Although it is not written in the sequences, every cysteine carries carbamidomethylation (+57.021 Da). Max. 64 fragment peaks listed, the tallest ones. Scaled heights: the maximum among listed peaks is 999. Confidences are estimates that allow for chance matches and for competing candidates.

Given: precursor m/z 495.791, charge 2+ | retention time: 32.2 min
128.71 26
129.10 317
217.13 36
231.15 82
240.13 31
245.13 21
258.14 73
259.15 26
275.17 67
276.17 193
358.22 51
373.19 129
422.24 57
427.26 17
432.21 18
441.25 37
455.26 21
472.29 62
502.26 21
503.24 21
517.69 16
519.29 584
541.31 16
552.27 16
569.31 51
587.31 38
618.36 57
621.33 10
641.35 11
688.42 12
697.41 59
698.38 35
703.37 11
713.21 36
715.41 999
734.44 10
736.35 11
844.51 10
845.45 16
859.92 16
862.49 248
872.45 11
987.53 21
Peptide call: KFPVPFQK (99%)
Molecular formula: C50H75N11O10
Matched intensity: 78%
Cleavages seen: 6 of 7
Precursor neutral mass: 989.567 Da
Stretches of unproven order: Q7-K8
Ion assignments:
  275.17 y2+ +QK
  422.24 y3+ +F
  519.29 y4+ +P
  618.36 y5+ +V
  715.41 y6+ +P
  862.49 y7+ +F
  276.17 b2+ +KF
  472.29 b4+ +PV
  129.10 y1-H2O+
  258.14 y2-NH3+
  502.26 y4-NH3+
  698.38 y6-NH3+
  845.45 y7-NH3+
  441.25 internal FPVP
  569.31 internal PVPFQ

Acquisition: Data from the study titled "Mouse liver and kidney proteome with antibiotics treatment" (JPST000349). Sample organism: Mus musculus. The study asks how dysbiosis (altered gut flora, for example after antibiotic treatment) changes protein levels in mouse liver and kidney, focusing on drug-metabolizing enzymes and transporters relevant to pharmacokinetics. The protein sample was treated with trypsin for digestion. The instrument was TripleTOF 5600.